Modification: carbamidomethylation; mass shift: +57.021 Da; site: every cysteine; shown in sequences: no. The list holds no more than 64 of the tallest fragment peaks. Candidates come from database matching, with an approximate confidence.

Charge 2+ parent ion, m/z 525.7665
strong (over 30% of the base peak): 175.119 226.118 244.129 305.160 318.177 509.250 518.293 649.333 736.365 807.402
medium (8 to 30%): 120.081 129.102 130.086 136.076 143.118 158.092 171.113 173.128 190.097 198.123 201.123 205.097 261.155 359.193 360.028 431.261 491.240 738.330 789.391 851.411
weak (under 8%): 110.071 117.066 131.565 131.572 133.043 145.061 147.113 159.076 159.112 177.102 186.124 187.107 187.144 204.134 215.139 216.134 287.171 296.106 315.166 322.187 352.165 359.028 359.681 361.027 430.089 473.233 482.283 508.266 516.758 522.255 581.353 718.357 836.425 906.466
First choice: GSVASMSLGGGK, 99%
Elemental formula: C42H75N13O16S; Theoretical neutral mass: 1049.5175 Da; Mass error: +0.9 ppm; Intensity explained: 62%; Bond coverage: 10 of 11; Protein match: Serine-type endopeptidase (A0A0F7SPB2); Position in protein: 289-300; Organism: Phaffia rhodozyma
Marked peaks:
117.07,a2
129.10,y1-H2O
130.09,y1-NH3
143.12,internal VA-CO
145.06,b2
147.11,y1
159.08,internal AS
171.11,internal VA
173.13,internal SL-CO
186.12,y2-H2O
187.11,y2-NH3
201.12,internal SL
204.13,y2
216.13,a3
226.12,b3-H2O
244.13,b3
261.16,y3
287.17,a4
315.17,b4
318.18,y4
359.68,y8-H2O²⁺
431.26,y5
516.76,precursor-H2O²⁺
518.29,y6
649.33,y7
718.36,y8-H2O
736.37,y8
789.39,y9-H2O
807.40,y9
906.47,y10

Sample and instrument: The analysed material came from Phaffia rhodozyma. Sample details: strain: CBS 6938; material: cells; time: 12 h culture; extract: K-ε-GG ubiquitin remnant peptide enrichment. The digesting enzyme was trypsin. Spectra were acquired by HCD fragmentation; the instrument was Q Exactive HF-X.